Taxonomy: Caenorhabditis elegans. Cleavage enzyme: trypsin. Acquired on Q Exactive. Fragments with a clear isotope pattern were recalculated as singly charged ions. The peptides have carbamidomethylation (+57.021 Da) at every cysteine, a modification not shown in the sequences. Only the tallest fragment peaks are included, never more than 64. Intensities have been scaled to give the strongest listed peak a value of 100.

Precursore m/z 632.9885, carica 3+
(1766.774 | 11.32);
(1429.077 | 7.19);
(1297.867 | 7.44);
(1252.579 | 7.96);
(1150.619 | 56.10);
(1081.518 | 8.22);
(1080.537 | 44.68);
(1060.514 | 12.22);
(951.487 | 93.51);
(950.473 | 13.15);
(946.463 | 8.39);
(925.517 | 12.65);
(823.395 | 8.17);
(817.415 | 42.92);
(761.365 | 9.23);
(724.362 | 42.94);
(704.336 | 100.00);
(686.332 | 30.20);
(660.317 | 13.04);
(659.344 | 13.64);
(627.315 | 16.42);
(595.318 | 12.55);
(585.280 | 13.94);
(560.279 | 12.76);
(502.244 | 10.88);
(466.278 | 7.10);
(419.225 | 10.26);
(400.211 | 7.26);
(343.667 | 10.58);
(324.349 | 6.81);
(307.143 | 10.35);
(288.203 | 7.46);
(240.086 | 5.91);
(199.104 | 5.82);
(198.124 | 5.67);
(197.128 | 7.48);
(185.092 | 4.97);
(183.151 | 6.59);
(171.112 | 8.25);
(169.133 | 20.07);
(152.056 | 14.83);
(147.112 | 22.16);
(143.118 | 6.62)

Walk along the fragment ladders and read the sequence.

Precursor record: m/z 632.9885 | charge 3+ | neutral mass 1895.944 Da.

Start at 19.018 (water plus a proton) and follow the y series from the C-terminus:
y1 147.112: +128.094 = K
y3 466.278: +319.166 = possibly R + Y
y4 595.318: +129.040 = E
y5 724.362: +129.044 = E
y? 951.487: +227.125 = possibly A + R, or L/I + N, or Q + V
y? 1080.537: +129.050 = E
From: last y ion; to: whole peptide (MH+); difference: 816.41 = a stretch of undetermined residues

b ladder from the N-terminus, baseline proton = 1.007:
b? 502.244: +501.237 = a stretch of undetermined residues
b? 704.336: +202.092 = possibly A + M, or T + T
b? 817.415: +113.079 = L/I
b? 946.463: +129.048 = E
b? 1060.514: +114.051 = maybe N, or G + G

The complement of y 724.362 lies 113.08 from b 1060.514: L/I

Combined: [gap 501.237][gap 202.092]LE[gap 114.051]LEE[gap 319.166]K. These steps give only the mass of each gap. Leu and Ile weigh the same, so both are written L.

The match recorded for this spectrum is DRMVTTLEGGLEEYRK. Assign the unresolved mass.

DRMV weighs 501.237, for the gap of 501.237.
TT weighs 202.095, for the gap of 202.092.
GG weighs 114.043, for the gap of 114.051.
YR weighs 319.164, for the gap of 319.166.
Its calculated mass is 1895.941 Da, and the precursor gives 1895.944.

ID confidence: confident, 99%
Peak identities:
143.12 internal GL-CO
147.11 y1
171.11 internal GL
343.67 b6-H2O++
400.21 b7-H2O++
419.23 y6++
466.28 y3
502.24 b4
585.28 b5-H2O
595.32 y4
627.32 precursor-NH3+++
686.33 b6-H2O
704.34 b6
724.36 y5
817.42 b7
946.46 b8
951.49 y8
1060.51 b10
1080.54 y9